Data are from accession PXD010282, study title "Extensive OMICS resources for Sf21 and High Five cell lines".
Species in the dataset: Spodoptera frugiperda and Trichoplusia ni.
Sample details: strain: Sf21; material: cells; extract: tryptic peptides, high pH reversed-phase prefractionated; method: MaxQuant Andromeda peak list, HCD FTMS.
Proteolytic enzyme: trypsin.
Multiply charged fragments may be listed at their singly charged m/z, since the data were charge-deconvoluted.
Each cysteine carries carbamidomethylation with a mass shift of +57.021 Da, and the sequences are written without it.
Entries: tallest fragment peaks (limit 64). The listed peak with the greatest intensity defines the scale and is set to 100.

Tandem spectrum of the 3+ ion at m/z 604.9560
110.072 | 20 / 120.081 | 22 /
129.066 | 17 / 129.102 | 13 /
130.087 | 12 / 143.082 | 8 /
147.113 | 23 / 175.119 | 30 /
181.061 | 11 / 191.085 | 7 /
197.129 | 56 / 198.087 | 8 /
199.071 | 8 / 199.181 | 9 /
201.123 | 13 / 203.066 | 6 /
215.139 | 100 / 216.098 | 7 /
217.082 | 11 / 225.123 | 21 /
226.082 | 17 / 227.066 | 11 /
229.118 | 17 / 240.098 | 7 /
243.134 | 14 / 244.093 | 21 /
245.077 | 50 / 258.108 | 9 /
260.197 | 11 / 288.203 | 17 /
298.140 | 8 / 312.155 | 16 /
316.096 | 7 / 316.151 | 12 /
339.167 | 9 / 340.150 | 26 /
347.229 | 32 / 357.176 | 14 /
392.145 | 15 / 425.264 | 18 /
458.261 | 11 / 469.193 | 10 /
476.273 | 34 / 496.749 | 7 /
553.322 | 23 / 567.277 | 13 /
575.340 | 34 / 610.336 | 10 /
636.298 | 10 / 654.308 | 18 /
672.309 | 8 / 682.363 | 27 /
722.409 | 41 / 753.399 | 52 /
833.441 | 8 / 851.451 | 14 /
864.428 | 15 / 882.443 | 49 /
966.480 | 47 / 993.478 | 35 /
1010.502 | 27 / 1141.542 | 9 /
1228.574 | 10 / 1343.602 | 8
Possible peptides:
#1 QDIIDSMQEAEQHIR: 0.99
Molecular formula: C74H121N23O28S; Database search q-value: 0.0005; Order taken from the database: Q1-D2
Peak identities: 753.399 y6, 882.443 y7, 993.478 y8-NH3, 175.119 y1, 1010.502 y8, 682.363 y5, 340.150 b3-NH3, 553.322 y4, 244.093 b2, 110.072 immonium H, 654.308 b6-H2O, 425.264 y3, 288.203 y2, 226.082 b2-H2O, 864.428 y7-H2O, 357.176 b3, 567.277 b5-H2O, 316.151 int. IDS, 227.066 b2-NH3, 1228.574 y10, 339.167 b3-H2O, 1141.542 y9, 298.140 int. IDS-H2O, 1343.602 y11, 496.749 y8-H2O++, 216.098 a2